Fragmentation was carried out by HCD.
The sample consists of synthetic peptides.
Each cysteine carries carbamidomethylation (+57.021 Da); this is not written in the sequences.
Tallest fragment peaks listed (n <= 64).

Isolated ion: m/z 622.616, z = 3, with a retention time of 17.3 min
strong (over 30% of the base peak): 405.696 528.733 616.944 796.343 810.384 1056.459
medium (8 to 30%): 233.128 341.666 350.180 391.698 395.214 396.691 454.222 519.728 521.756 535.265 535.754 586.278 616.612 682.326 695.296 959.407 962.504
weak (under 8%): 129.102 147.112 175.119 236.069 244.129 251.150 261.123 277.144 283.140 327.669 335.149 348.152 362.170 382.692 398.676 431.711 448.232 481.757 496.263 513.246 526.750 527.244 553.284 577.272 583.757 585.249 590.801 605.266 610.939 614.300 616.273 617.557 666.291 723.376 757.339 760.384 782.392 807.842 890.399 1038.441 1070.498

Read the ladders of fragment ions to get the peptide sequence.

The precursor ion (m/z 622.616, charge 3+) has a neutral mass of 1864.826 Da.

y-ion series, C-terminus onward, starting at 19.018 (water plus a proton):
y1 175.119: +156.101 = R
y2 335.149: +160.030 = C(+57.02)
y3 448.232: +113.083 = L/I
y4 535.265: +87.033 = S
y5 695.296: +160.031 = C(+57.02)
y6 796.343: +101.047 = T
y7 959.407: +163.064 = Y
y8 1056.459: +97.052 = P
From the end of the y ladder to the whole peptide (MH+): 809.37 = residues left unassigned

b series from the N-terminal end, starting value H+ (1.007):
b 395.214: +394.207 = residues left unassigned
b 496.263: +101.049 = T
b 553.284: +57.021 = G
b 682.326: +129.042 = E
b 810.384: +128.058 = Q
b 1070.498: +260.114 = possibly L/I + M(+15.99), or P + Y

That gives <gap 394.207>TGEQPYTCSLCR; these steps do not settle the rest. Leu and Ile weigh the same, so both are written L.

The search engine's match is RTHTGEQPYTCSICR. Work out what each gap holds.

Gap 394.207 -> RTH (394.208)
The peptide's calculated mass is 1864.831 Da.

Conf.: near certain
Annotation: y1 (175.119), internal-PY-CO (233.128), internal-PY (261.123), b5^2 (277.144), y2 (335.149), b6^2 (341.666), y5^2 (348.152), internal-PYT (362.170), b3 (395.214), b7-H2O^2 (396.691), y6^2 (398.676), b7^2 (405.696), y3 (448.232), b8^2 (454.222), b4 (496.263), y8-H2O^2 (519.728), b9-H2O^2 (526.750), b9-NH3^2 (527.244), y8^2 (528.733), y4 (535.265), b9^2 (535.754), b5 (553.284), b10-H2O^2 (577.272), y9-H2O^2 (583.757), b10^2 (586.278), p-H2O^3 (616.612), p-NH3^3 (616.944), b11^2 (666.291), b6 (682.326), y5 (695.296), b13-H2O^2 (757.339), a7 (782.392), y6 (796.343), b7 (810.384), y7 (959.407), y8-H2O (1038.441), y8 (1056.459), b9 (1070.498)